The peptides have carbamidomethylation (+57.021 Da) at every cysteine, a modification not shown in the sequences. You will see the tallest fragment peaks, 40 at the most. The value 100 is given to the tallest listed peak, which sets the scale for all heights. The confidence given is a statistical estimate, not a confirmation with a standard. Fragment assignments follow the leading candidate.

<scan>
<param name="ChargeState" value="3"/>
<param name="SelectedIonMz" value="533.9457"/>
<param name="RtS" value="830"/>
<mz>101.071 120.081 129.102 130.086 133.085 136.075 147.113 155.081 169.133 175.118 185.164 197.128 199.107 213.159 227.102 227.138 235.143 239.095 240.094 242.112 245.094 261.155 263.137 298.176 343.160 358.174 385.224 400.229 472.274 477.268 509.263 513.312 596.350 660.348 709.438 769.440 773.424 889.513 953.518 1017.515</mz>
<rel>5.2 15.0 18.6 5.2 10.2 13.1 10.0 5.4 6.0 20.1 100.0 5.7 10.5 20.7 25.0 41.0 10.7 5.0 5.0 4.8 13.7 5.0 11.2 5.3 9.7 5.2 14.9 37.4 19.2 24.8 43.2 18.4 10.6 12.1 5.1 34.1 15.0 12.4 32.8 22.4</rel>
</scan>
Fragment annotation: y1+ +R (175.118); y3+ +PQ (400.229); y4+ +I (513.312); y5+ +M[+15.9949] (660.348); y6+ +I (773.424); y8+ +PM[+15.9949] (1017.515); y8++ (509.263); b2+ +LV (213.159); y5-CH4SO+ (596.350); y8-CH4SO+ (953.518); a2+ (185.164); internal-GP (155.081); internal-PE-CO (199.107); internal-PE (227.102); internal-SGP (242.112); internal-PM[+15.9949] (245.094); immonium Q (101.071)
Leading candidate: LVSGPEPM[+15.9949]IM[+15.9949]IPQR
ID confidence: almost certain, 99%
Formula: C69H118N18O21S2
Precursor error: -0.5 ppm
Intensity explained: 58%
Backbone bonds with an ion: 7 of 13
Source protein: Major vault protein alpha (mvpA, P34118)
Residues: 43-56
Species: Dictyostelium discoideum
Measured neutral mass: 1598.815 Da

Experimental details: Species in the dataset: Dictyostelium discoideum and Salmonella enterica subsp. enterica serovar Typhimurium str. 14028S. Experimental condition: fraction: gel slice 2. Enzymatic digestion was performed using trypsin. Data were collected with HCD fragmentation on Q Exactive.